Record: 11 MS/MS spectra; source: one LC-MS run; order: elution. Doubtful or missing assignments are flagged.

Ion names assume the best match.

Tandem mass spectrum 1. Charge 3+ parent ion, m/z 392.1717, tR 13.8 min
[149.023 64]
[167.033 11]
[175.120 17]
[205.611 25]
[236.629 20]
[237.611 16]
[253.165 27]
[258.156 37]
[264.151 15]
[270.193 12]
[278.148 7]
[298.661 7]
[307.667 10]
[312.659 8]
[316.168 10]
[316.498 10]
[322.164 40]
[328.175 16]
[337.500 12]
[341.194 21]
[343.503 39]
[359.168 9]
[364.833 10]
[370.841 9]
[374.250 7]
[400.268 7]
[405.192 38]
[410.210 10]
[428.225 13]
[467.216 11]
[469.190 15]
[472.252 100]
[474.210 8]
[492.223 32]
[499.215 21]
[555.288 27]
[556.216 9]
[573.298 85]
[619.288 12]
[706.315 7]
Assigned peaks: y1 +R 175.120, y3 +MM(diox) 469.190, y4 +S 556.216, b2 +IR 270.193, b4 +SD 472.252, b4++ 236.629, b5 +M(ox) 619.288, b6 +S 706.315, b2-NH3 253.165, b5-CH4SO 555.288, precursor-CH4SO+++ 370.841, internal-RSD 359.168
Top candidate: IRSDM(ox)SMM(diox)R
How sure: tentative
Runners-up: IRSDM(ox)SM(diox)MR (tentative)
Localization is not certain.
Observed mass: 1173.493 Da

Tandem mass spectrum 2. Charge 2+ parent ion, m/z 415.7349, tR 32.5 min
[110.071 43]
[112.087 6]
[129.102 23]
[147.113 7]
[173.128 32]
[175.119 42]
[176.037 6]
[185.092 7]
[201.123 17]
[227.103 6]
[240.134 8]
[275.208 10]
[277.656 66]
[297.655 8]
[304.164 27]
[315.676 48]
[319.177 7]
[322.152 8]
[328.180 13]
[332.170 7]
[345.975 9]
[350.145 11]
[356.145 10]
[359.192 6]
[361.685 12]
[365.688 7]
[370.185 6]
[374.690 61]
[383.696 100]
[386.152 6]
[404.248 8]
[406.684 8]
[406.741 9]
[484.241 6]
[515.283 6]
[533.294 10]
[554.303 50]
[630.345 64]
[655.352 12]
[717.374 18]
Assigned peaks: y1 +K 147.113, y2 +K 275.208, y3 +E 404.248, y4 +E 533.294, y5 +P 630.345, y5++ 315.676, y6 +S 717.374, y6++ 359.192, b2 +LS 201.123, y1-H2O 129.102, y4-H2O 515.283, a2 173.128, internal-PEE 356.145, internal-PEEK 484.241
Top candidate: LSPEEKK
How sure: confident
Mass error: +0.9 ppm; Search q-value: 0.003; Observed mass: 829.455 Da; Stretches of unproven order: none

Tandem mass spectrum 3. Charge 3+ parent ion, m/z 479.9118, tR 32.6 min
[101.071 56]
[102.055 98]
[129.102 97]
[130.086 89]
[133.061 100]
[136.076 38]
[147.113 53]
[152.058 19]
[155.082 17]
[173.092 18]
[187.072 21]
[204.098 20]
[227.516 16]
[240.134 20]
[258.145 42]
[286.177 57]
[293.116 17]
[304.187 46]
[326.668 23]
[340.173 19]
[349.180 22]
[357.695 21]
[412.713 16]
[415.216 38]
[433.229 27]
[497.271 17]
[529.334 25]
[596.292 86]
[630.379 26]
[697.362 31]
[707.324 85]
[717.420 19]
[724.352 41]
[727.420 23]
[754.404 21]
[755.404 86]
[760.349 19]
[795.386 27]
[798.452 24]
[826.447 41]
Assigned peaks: y1 +K 147.113, y3 +E(me)E(me) 433.229, y4 +Y 596.292, y5 +Q 724.352, y6 +A 795.386, b2++ +KK 129.102, b4++ +EE 258.145, b6++ +QA 357.695, y1-NH3 130.086, y3-H2O 415.216, y5-NH3 707.324, b4-H2O 497.271, b6-NH3++ 349.180, b7-H2O++ 412.713, immonium Q 101.071, immonium E 102.055, immonium Y 136.076
Top candidate: KKEEQAQYE(me)E(me)K
How sure: fairly confident
Mass error: -0.8 ppm; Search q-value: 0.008; Observed mass: 1436.714 Da; Stretches of unproven order: none

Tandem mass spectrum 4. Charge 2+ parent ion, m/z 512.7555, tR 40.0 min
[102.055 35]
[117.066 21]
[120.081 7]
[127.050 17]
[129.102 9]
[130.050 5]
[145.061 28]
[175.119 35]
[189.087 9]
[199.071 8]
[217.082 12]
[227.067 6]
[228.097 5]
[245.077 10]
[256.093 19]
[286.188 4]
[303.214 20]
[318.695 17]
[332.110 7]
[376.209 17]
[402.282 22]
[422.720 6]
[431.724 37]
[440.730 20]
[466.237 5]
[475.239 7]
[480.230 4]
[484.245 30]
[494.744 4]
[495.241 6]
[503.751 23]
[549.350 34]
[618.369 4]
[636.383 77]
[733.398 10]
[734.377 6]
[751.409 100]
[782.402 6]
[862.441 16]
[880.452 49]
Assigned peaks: y1 +R 175.119, y2 +K 303.214, y3 +V 402.282, y4 +F 549.350, y5 +S 636.383, y5++ 318.695, y6 +D 751.409, y6++ 376.209, y7 +E 880.452, y7++ 440.730, y8++ +S 484.245, b2 +GS 145.061, y2-NH3 286.188, y5-H2O 618.369, y6-H2O 733.398, y6-NH3 734.377, y7-H2O 862.441, y7-H2O++ 431.724, y8-H2O++ 475.239, b2-H2O 127.050, b3-H2O 256.093, a2 117.066, precursor-H2O++ 503.751, internal-SE-CO 189.087, internal-SE-H2O 199.071, internal-SE 217.082, internal-ED-H2O 227.067, internal-ED 245.077, internal-SED 332.110, immonium E 102.055, immonium F 120.081
Top candidate: GSEDSFVKR
How sure: confident
Mass error: -2.0 ppm; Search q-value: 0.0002; Observed mass: 1023.496 Da; Stretches of unproven order: none

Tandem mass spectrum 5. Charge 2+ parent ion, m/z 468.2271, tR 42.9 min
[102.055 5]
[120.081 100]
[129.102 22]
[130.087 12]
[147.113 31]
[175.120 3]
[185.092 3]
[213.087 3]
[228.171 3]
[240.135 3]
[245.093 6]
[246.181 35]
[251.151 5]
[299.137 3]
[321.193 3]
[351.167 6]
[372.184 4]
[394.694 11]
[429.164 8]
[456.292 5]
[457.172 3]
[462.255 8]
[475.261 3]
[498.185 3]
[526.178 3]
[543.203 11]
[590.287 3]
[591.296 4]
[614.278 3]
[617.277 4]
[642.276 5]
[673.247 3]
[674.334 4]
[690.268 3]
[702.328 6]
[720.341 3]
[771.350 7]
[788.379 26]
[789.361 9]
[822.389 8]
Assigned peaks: y1 +K 147.113, y2 +V 246.181, y4 +TD 462.255, y5 +E 591.296, y6 +T(-h2o) 674.334, y7 +N 788.379, y7++ 394.694, b6 690.268, y1-H2O 129.102, y1-NH3 130.087, y2-H2O 228.171, y7-NH3 771.350, b2-NH3 245.093, b4-NH3 457.172, b6-NH3 673.247, internal-T(-h2o)E-CO 185.092, internal-T(-h2o)E 213.087, internal-T(-h2o)ETD 429.164, immonium E 102.055, immonium F 120.081
Top candidate: FNT(-h2o)ETDVK
How sure: fairly confident
Mass error: +0.0 ppm; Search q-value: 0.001; Observed mass: 934.440 Da; Stretches of unproven order: T5-D6

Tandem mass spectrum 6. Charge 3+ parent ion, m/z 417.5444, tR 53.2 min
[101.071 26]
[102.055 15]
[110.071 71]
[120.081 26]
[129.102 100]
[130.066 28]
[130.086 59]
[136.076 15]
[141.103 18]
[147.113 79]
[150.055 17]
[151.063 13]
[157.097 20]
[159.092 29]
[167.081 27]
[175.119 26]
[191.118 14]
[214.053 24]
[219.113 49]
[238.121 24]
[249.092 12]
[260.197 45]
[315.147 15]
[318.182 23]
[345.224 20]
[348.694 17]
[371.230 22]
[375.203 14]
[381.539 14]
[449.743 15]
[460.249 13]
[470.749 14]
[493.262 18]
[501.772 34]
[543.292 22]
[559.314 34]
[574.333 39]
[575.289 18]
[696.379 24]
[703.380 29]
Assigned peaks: y1 +K 147.113, y2 +L 260.197, y4 +WQ 574.333, y5 +E 703.380, y7++ +NK(cam) 501.772, y8++ +M(ox) 575.289, b2 +TM(ox) 249.092, y1-H2O 129.102, y1-NH3 130.086, y3-NH3 371.230, y7-NH3++ 493.262, y8-CH4SO++ 543.292, immonium Q 101.071, immonium E 102.055, immonium W 159.092
Top candidate: TM(ox)NK(cam)EWQLK
How sure: leaning
Observed mass: 1249.611 Da

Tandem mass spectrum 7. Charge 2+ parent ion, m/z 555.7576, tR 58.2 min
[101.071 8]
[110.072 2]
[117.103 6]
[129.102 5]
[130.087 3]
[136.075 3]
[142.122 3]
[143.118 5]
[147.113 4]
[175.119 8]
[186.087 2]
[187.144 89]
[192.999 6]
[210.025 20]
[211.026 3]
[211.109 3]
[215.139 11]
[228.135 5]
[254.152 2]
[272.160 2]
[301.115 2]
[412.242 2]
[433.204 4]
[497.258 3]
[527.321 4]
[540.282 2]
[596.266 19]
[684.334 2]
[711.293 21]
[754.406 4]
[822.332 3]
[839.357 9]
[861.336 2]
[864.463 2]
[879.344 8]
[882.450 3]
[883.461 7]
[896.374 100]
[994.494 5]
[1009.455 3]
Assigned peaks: -
Top candidate: not identified
Observed mass: 1109.501 Da

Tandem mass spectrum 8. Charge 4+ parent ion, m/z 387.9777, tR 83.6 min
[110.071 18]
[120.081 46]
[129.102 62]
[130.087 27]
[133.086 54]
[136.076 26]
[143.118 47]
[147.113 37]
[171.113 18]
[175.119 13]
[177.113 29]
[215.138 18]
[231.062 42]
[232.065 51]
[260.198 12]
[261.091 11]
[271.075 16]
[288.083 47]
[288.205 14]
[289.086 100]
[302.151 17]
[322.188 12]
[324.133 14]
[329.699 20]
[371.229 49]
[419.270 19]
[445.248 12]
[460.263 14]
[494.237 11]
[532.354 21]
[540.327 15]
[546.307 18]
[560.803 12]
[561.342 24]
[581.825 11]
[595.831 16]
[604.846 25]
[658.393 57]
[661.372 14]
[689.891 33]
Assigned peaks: y1 +K 147.113, y2 +I 260.198, y5 +PGF 561.342, y6 +P 658.393, y6++ 329.699, y9++ +HVK(cam) 540.327, y10++ +E 604.846, y11++ +I 661.372, y12++ +G 689.891, y12+++ 460.263, b2 +VA 171.113, y1-H2O 129.102, y1-NH3 130.087, y10-H2O++ 595.831, a2 143.118, internal-PGF 302.151, immonium H 110.071, immonium F 120.081
Top candidate: VAGIEHVK(cam)PPGFIK
How sure: tentative
Runners-up: VAGIEH(cam)VKPPGFIK (doubtful)
Localization is not certain.
Observed mass: 1547.882 Da

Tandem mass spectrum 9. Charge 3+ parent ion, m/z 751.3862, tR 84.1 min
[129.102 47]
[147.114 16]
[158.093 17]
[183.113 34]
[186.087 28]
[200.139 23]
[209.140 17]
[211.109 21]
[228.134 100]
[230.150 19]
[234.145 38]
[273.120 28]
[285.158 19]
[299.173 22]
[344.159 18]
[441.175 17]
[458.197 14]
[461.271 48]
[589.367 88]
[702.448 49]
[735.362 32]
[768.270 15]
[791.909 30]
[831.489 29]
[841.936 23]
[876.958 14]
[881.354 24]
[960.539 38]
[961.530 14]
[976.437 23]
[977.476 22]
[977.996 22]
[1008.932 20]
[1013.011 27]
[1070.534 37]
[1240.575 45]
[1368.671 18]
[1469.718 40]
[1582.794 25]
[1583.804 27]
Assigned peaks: y1 +K 147.114, y2 +S 234.145, y4 +NL 461.271, y5 +K 589.367, y6 +I 702.448, y7 +E 831.489, y8 +E 960.539, y10 +C(triox)E 1240.575, y11 +K 1368.671, y12 +T 1469.718, y12++ 735.362, y13 +I 1582.794, y13++ 791.909, y15++ +AV 876.958, y18++ +ASN 1013.011, b2 +IN 228.134, b3 +A 299.173, y1-H2O 129.102, b2-NH3 211.109, a2 200.139, internal-NA-CO 158.093, internal-NA 186.087, internal-TK 230.150, internal-NAS 273.120, internal-NAV 285.158, internal-ASNA 344.159, y13 isotope 1583.804
Top candidate: INASNAVITKC(triox)EEEIKNLSK
How sure: fairly confident
Mass error: +0.1 ppm; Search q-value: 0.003; Observed mass: 2251.137 Da; Stretches of unproven order: I1-N2, S4-N5, A6-V7, C11-E12, N17-L18

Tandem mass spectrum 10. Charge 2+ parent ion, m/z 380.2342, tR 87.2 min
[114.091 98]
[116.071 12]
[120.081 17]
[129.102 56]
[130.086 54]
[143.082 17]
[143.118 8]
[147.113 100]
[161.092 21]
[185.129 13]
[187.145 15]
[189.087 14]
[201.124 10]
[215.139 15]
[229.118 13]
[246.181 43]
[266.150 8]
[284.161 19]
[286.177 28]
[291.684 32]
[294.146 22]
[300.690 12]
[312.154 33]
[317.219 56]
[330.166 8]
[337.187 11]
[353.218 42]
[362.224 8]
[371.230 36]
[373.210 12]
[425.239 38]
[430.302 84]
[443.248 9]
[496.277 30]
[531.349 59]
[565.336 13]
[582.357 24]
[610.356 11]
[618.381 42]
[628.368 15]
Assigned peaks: y1 +K 147.113, y2 +V 246.181, y3 +A 317.219, y4 +L 430.302, y5 +T 531.349, y6 +S 618.381, b2 +(fo)-IS 229.118, b3 +T 330.166, b4 +L 443.248, y1-H2O 129.102, y1-NH3 130.086, y6-H2O++ 300.690, b3-H2O 312.154, b4-H2O 425.239, b5-H2O 496.277, a1 114.091, a2 201.124, precursor-H2O++ 371.230, internal-ST-CO 161.092, internal-LA 185.129, internal-TL-CO 187.145, internal-ST 189.087, internal-TL 215.139, internal-TLA 286.177, internal-STLA 373.210
Top candidate: (fo)-ISTLAVK
How sure: fairly confident
Mass error: +0.1 ppm; Observed mass: 758.454 Da; Stretches of unproven order: none

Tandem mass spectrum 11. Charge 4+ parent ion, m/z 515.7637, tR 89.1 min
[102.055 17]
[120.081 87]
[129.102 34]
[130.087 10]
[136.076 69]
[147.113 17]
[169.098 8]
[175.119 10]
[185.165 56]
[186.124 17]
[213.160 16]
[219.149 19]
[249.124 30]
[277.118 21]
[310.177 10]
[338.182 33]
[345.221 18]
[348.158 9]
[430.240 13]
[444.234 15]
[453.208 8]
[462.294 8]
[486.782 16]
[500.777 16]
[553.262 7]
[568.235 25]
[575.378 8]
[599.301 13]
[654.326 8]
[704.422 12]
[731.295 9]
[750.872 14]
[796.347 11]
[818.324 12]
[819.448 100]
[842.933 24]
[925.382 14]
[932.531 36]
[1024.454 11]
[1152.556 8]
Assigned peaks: y1 +K 147.113, y2 +Y 310.177, y4 +DQ 553.262, y6 +NE 796.347, y7 +E 925.382, y8 +V 1024.454, y9 +K 1152.556, y11++ +K(cam)Y 750.872, y13++ +AL 842.933, y15+++ +FE 654.326, y1-H2O 129.102, y1-NH3 130.087, a2 219.149, internal-FEA 348.158, immonium E 102.055, immonium F 120.081, immonium Y 136.076
Top candidate: VFEALK(cam)YKVENEDQYK
How sure: tentative
Runners-up: VFEALKYK(cam)VENEDQYK (doubtful)
Localization is not certain.
Observed mass: 2059.026 Da

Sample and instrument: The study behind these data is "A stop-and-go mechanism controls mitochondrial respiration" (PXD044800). Taxonomy: Saccharomyces cerevisiae. Sample conditions: material: mitochondria. Digestion of the proteins employed trypsin. Instrument | Orbitrap Exploris 480.